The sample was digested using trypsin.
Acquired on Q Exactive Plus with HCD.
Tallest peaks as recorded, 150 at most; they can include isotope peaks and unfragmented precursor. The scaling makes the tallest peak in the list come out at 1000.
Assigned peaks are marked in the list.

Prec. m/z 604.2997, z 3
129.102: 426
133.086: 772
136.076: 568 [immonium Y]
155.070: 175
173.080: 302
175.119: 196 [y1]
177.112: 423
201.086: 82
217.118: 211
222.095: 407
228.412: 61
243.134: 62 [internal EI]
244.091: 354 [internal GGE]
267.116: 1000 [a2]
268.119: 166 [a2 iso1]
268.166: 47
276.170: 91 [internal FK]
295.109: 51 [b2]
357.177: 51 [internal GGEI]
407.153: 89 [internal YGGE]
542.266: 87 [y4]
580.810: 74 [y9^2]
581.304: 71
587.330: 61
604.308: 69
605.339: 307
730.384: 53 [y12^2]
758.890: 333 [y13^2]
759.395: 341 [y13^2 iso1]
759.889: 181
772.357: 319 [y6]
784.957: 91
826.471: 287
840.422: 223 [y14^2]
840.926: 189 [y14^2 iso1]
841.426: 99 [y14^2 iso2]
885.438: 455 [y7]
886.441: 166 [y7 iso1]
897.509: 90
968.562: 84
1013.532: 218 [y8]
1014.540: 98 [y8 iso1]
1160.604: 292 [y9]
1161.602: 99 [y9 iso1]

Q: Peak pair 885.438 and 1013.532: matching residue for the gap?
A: Measured gap 128.094 versus residue mass 128.095: a match to lysine (K).

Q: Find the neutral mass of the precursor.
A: Taking the proton mass 1.00728 off the m/z and then multiplying by 3 gives 1809.877 Da.

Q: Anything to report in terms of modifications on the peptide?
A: No, none.

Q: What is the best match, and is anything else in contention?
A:
* MYGGEIFKLTEHTER, almost certain

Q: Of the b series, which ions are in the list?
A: b2.